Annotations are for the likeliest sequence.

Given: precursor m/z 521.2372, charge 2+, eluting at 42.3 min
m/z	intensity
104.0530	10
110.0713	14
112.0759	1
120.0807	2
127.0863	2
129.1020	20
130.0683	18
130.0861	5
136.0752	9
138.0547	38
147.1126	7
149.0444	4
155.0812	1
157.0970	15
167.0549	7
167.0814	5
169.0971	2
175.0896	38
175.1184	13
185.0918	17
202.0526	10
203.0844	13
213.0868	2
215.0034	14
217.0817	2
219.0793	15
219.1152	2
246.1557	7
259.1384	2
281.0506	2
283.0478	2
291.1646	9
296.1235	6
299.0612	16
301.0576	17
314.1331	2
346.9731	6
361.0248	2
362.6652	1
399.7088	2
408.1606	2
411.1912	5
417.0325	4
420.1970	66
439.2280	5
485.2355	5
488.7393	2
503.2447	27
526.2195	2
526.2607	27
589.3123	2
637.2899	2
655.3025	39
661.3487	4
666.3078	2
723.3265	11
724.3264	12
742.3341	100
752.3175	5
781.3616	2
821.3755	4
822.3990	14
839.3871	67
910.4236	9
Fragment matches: {"104.0530": "imm. M", "136.0752": "imm. Y", "157.0970": "int. PS-CO", "167.0814": "int. PS-H2O", "169.0971": "int. AP", "175.0896": "a2", "175.1184": "y1", "185.0918": "int. PS", "203.0844": "b2", "217.0817": "int. SE", "259.1384": "y2-NH3", "296.1235": "int. PSE-H2O", "314.1331": "int. PSE", "362.6652": "y6-H2O 2+", "411.1912": "y7-H2O 2+", "420.1970": "y7 2+", "439.2280": "y3", "526.2607": "y4", "637.2899": "y5-H2O", "655.3025": "y5", "724.3264": "y6-H2O", "742.3341": "y6", "821.3755": "y7-H2O", "839.3871": "y7", "910.4236": "y8"}
Best candidate: MAPSESYTR (confidence 99%)
Modified residues: none
Share of listed intensity explained: 60%
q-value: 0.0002
Precursor neutral mass: 1040.460 Da
Order taken from the database: Y7-T8

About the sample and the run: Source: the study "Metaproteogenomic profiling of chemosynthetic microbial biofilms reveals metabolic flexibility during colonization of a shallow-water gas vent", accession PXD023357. The sample: organism: microbial mat metagenome (Epsilon- and Gammaproteobacteria); material: filamentous microbial biofilm; setting: shallow-water marine gas vent, about 3 m depth; extract: total protein, Laemmli buffer and urea, in-gel trypsin digest; method: label-free nanoLC-MS/MS, C18, Q Exactive HF, data-dependent acquisition. The enzyme used for digestion was trypsin.